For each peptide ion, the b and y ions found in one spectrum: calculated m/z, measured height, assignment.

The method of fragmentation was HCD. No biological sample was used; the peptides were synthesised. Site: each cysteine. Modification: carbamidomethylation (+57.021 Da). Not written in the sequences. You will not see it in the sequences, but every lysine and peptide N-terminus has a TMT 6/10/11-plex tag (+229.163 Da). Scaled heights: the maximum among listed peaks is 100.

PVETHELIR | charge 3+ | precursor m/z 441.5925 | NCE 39
pic 175.119 / 55 = y(1)
pic 288.203 / 13 = y(2)
pic 327.223 / 3 = b(1)
pic 334.198 / 39 = y(5)^2+
pic 384.722 / 7 = y(6)^2+
pic 397.224 / 14 = b(5)^2+
pic 401.287 / 54 = y(3)
pic 426.291 / 59 = b(2)
pic 461.745 / 15 = b(6)^2+
pic 518.287 / 3 = b(7)^2+
pic 530.330 / 100 = y(4)
pic 555.334 / 89 = b(3)
pic 656.382 / 41 = b(4)
pic 667.389 / 25 = y(5)
pic 768.436 / 10 = y(6)
pic 897.479 / 6 = y(7)
pic 996.547 / 4 = y(8)

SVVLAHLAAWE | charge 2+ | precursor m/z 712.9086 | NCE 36
pic 317.202 / 2 = b(1)
pic 334.140 / 6 = y(2)
pic 416.271 / 4 = b(2)
pic 418.763 / 100 = b(6)^2+
pic 475.305 / 42 = b(7)^2+
pic 510.824 / 44 = b(8)^2+
pic 515.339 / 9 = b(3)
pic 546.342 / 15 = b(9)^2+
pic 628.423 / 17 = b(4)
pic 699.460 / 60 = b(5)
pic 836.519 / 5 = b(6)

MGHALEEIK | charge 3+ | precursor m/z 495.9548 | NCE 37
pic 278.149 / 100 = b(3)^2+
pic 313.668 / 42 = b(4)^2+
pic 361.211 / 4 = b(1)
pic 370.210 / 7 = b(5)^2+
pic 376.276 / 39 = y(1)
pic 418.232 / 28 = b(2)
pic 434.731 / 9 = b(6)^2+
pic 489.360 / 25 = y(2)
pic 499.252 / 4 = b(7)^2+
pic 555.291 / 33 = b(3)
pic 618.402 / 21 = y(3)
pic 626.328 / 18 = b(4)
pic 739.412 / 2 = b(5)
pic 747.445 / 23 = y(4)
pic 860.529 / 7 = y(5)
pic 868.455 / 2 = b(6)
pic 931.566 / 2 = y(6)
pic 997.497 / 1 = b(7)

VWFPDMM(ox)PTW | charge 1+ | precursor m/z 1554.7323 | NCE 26
pic 329.239 / 11 = b(1)
pic 403.198 / 7 = y(3)
pic 515.318 / 27 = b(2)
pic 662.386 / 100 = b(3)
pic 874.466 / 69 = b(5)
pic 893.353 / 46 = y(7)
pic 1005.507 / 37 = b(6)
pic 1040.422 / 21 = y(8)
pic 1152.542 / 74 = b(7)
pic 1226.501 / 19 = y(9)
pic 1350.642 / 13 = b(9)